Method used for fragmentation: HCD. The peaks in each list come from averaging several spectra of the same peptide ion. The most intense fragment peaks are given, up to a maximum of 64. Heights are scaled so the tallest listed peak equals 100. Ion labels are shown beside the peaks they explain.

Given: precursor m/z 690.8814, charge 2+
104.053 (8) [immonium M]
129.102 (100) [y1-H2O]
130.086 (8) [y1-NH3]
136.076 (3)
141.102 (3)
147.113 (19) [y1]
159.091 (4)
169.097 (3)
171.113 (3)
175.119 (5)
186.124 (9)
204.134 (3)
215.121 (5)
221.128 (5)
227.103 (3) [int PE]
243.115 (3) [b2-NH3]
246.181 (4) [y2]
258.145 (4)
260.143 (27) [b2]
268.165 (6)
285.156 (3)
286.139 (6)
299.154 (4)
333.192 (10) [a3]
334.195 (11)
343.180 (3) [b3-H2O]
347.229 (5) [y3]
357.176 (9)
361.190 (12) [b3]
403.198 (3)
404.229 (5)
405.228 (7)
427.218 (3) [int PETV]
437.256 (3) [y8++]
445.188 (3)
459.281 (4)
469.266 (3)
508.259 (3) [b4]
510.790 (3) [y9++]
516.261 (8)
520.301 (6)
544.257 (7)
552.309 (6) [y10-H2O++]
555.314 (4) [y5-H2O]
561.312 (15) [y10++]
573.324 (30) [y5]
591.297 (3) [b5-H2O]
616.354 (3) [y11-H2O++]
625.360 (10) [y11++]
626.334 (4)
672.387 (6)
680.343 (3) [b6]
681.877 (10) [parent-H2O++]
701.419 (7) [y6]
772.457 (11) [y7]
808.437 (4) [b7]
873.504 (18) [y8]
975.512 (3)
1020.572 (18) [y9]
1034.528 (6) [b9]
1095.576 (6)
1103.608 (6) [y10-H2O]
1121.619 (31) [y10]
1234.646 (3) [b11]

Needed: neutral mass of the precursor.
The neutral mass is 1379.748 Da, from (m/z − 1.00728) × 2.

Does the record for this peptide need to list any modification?
None.

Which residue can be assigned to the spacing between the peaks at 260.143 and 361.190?
The spacing of 101.047 matches threonine (T), whose residue mass is 101.048.

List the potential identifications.
#1 MKTFTAKPETVK [very high]

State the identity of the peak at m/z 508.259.
m/z 508.259, ion b4, the first 4 residues (MKTF), charge 1+.